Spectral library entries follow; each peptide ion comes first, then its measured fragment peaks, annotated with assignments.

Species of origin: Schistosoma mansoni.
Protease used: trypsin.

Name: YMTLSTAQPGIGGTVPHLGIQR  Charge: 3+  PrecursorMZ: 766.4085
175.119 36 y1
187.144 71 int TL-CO
189.087 28 int ST
198.127 45
200.103 30 int AQ
202.082 45
215.139 40 int TL
219.113 217
233.096 28 int MT
235.119 31 int PH
240.171 27
267.116 231 a2
268.166 33 int PGI
284.161 29
295.111 141 b2
333.123 31
351.203 29
378.148 173 b3-H2O
396.158 127 b3
465.245 59
473.283 128 y4
564.314 88
586.368 81 y5
605.348 29
723.426 52 y6
803.455 44 y7-NH3
820.479 999 y7
910.462 34
919.547 87 y8
975.437 50
1020.596 30 y9
1077.615 156 y10
1088.521 84
1134.638 514 y11
1201.605 42
1247.717 55 y12
1304.739 135 y13
1384.772 33 y14-NH3
1401.796 881 y14
1511.843 34 y15-H2O
Estimated confidence: 0.99

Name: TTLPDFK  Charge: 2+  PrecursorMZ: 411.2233
72.082 534
74.061 148 a1
80.757 22
84.045 36
84.081 63 imm(K-NH3)
86.097 999 imm(L/I)
110.072 25
112.076 23
120.081 70 imm(F)
129.103 156 y1-H2O
130.086 209 y1-NH3
136.076 62
139.124 123
143.118 69
147.113 75 y1
157.097 150
175.108 163 a2
175.119 46
185.092 147 b2-H2O
187.144 47
198.441 26
203.103 112 b2
213.087 114 int PD
226.155 51
254.150 29
276.170 41 y2-H2O
294.181 326 y2
298.175 34 b3-H2O
326.171 38 int LPD
360.155 67 int PDF
409.208 42 y3
436.230 324
445.246 22
488.252 24 y4-H2O
506.262 352 y4
534.229 60
551.257 570
619.345 79 y5
664.342 53
721.361 119
Estimated confidence: 0.99

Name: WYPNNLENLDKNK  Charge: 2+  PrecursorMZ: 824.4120
128.159 113
129.102 467 y1-H2O
130.086 94 y1-NH3
136.075 101 imm(Y)
147.112 142 y1
156.081 106
161.845 79
170.631 105
175.119 147
200.139 83
212.103 153
226.118 101
238.175 82
250.123 104
260.108 133
261.156 205 y2
285.269 81
300.155 115
305.129 499
322.155 778 a2
326.144 131 int PNN
389.250 171 y3
401.029 453
401.062 150
613.938 108
690.939 139
767.406 131
778.369 134
790.770 146
860.439 165 y7
900.515 161
910.429 153
1044.385 186
1087.568 345 y9
1238.196 194
1270.629 444
1298.668 999 y11
1603.631 349
1604.112 860
1650.584 237
Estimated confidence: 0.99

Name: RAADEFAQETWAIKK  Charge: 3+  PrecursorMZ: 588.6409
129.098 106
130.065 47
130.086 56 y1-NH3
147.113 102 y1
159.092 156 imm(W)
199.484 59
200.103 50 int AQ
242.187 59 int IK
257.197 47 y2-H2O
258.109 44 int QE
258.124 31 int WA
275.208 165 y2
359.172 84 int TWA
388.292 67 y3
399.167 29
414.210 322 b4
459.329 162 y4
470.203 59
488.216 58 int ETWA
515.257 66 a5
543.252 999 b5
599.245 66
645.407 96 y5
662.323 171 a6
690.321 808 b6
733.362 237 y12(2+)
746.455 248 y6
761.357 474 b7
812.438 40
857.482 33 y7-H2O
875.500 279 y7
889.417 205 b8
986.528 124 y8-NH3
1003.556 129 y8
1074.594 51 y9
1101.484 24
1119.498 28 b10
1376.619 34 b12
1614.312 51
1614.521 29
Estimated confidence: 0.99

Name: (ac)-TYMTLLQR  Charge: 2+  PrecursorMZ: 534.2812
74.060 83 imm(T)
84.081 78
86.097 232 imm(L/I)
91.055 21
104.053 98 imm(M)
116.071 46 a1
119.049 23
120.081 44
129.102 82
136.076 999 imm(Y)
144.066 27 b1
175.119 159 y1
187.144 22
219.113 119
233.095 26 int MT
242.150 21 int LQ
245.092 41
267.116 102 int YM-CO
286.151 71 y2-NH3
289.118 322 b2-H2O
295.111 37 int YM
303.177 90 y2
307.129 56 b2
378.148 72 int YMT-H2O
393.770 46
396.159 28 int YMT
399.235 38 y3-NH3
416.262 235 y3
438.169 34 b3
512.320 17 y4-NH3
521.207 84 b4-H2O
529.347 340 y4
586.365 34
613.369 42 y5-NH3
630.393 972 y5
640.378 19
743.423 134 y6-H2O
744.417 44
761.433 523 y6
924.491 80 y7
Estimated confidence: 0.99